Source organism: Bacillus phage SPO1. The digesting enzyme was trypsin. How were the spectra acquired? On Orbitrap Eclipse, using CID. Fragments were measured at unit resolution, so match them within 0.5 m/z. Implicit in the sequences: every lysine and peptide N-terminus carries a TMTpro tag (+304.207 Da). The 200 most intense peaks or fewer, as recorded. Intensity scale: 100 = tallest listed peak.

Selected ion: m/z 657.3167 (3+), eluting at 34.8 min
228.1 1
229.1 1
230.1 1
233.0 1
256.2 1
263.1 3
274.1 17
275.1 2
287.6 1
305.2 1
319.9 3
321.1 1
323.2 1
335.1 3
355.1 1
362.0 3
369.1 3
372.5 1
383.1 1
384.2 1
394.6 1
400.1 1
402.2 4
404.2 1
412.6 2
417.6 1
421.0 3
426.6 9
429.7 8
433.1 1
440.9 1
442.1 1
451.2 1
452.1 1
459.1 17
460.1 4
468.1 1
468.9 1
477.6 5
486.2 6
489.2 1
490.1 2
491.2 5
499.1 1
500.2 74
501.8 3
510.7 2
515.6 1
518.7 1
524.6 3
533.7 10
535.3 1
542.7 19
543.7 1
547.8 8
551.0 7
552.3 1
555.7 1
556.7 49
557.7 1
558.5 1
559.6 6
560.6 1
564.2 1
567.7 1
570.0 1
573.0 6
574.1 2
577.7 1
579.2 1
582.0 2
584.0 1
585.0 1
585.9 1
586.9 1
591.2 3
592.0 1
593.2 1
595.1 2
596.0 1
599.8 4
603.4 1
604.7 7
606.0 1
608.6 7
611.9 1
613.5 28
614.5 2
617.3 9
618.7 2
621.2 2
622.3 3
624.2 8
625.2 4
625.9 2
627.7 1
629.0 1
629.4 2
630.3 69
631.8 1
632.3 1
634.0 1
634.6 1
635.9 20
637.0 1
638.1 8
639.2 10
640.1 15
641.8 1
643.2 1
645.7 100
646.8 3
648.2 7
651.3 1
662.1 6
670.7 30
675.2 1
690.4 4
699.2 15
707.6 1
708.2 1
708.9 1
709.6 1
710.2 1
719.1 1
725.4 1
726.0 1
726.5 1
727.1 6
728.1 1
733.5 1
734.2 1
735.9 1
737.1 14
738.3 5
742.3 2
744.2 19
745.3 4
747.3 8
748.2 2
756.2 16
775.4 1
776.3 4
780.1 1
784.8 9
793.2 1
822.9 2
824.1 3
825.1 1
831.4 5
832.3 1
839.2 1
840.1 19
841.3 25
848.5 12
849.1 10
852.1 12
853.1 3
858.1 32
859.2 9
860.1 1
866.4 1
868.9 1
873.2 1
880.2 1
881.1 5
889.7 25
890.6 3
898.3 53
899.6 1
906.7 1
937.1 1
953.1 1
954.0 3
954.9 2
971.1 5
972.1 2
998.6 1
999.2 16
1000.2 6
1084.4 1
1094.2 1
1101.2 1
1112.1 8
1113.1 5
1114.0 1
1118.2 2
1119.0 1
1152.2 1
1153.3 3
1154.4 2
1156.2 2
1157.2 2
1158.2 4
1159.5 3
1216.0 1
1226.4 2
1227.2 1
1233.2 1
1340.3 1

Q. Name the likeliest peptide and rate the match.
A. GEM(ox)VDM(ox)INNGNGQVR
Reliability: 99%

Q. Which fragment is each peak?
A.
274.1 → y2+
362.0 → b1+
402.2 → y3+
426.6 → b5++
429.7 → y8++
459.1 → y4+
460.1 → y4+ isotope
486.2 → y9++
491.2 → b2+
500.2 → b6++
547.8 → b7-H2O++
556.7 → b7++
559.6 → y10++
573.0 → y5+
574.1 → y5+ isotope
613.5 → b8++
617.3 → y11++
630.3 → y6+
638.1 → b3+
670.7 → b9++
699.2 → b10++
737.1 → b4+
744.2 → y7+
745.3 → y7+ isotope
747.3 → b11-H2O++
756.2 → b11++
784.8 → b12++
841.3 → y8-NH3+
849.1 → b13++
852.1 → b5+
853.1 → b5+ isotope
858.1 → y8+
859.2 → y8+ isotope
898.3 → b14++
999.2 → b6+
1000.2 → b6+ isotope
1112.1 → b7+
1113.1 → b7+ isotope

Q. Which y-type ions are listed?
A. y2, y3, y4, y5, y6, y7, y8, y9, y10 and y11.

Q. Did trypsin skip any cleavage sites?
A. None.

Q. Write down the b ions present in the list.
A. b1, b2, b3, b4, b5, b6, b7, b8, b9, b10, b11, b12, b13 and b14.